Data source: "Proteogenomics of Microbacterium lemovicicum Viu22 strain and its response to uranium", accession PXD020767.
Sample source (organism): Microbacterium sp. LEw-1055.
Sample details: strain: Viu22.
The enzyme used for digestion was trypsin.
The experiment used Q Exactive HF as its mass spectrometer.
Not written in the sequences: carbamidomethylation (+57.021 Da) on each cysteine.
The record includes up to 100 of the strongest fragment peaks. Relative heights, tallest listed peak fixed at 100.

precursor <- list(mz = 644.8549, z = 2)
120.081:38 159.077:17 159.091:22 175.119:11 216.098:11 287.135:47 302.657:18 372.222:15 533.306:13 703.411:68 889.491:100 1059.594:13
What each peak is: y1+ +R (175.119), y5+ (533.306), y7+ +GL (703.411), y8+ +W (889.491), y10+ +GI (1059.594), b2+ +AS (159.077), b4+ +AG (287.135), internal SAG (216.098), Imm-W (159.091)
Potential peptides:
* ASAGIWGLLTSGR [confident, 99%]
PTMs: none
Molecular formula: C57H93N17O17
Bonds covered: 7 of 12
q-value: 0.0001
Order taken from the database: A1-S2, G7-L8, L9-G12